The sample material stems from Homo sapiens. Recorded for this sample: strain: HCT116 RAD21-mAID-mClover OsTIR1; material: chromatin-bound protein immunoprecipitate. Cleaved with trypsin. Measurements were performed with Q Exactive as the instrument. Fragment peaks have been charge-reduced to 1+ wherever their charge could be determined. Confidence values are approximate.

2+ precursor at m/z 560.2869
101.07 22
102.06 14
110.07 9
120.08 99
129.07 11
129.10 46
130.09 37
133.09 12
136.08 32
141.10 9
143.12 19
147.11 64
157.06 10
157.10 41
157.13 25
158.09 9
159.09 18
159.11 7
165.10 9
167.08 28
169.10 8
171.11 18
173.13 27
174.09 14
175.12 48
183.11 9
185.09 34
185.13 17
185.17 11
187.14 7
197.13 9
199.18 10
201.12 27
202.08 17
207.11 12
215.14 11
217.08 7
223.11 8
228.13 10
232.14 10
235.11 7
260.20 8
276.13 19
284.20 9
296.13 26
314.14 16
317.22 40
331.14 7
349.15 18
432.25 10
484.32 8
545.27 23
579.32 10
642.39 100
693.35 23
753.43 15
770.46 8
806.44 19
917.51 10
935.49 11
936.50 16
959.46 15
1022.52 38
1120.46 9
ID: PSEINFDGIK, almost certain
Monoisotopic mass: 1118.5608 Da | Share of listed intensity explained: 43% | Backbone bonds with an ion: 9 of 9 | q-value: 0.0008 | Species: Homo sapiens | Observed mass: 1118.559 Da | Residues the ladder does not order: none
Matched peaks: imm(E) = 102.06, imm(F) = 120.08, y1-H2O+ = 129.10, y1-NH3+ = 130.09, y1+ = 147.11, a2+ = 157.10, b2-H2O+ = 167.08, b2+ = 185.09, y2+ = 260.20, b3-H2O+ = 296.13, b3+ = 314.14, y3+ = 317.22, y4+ = 432.25, y5+ = 579.32, y6+ = 693.35, y7+ = 806.44, y8+ = 935.49, y9+ = 1022.52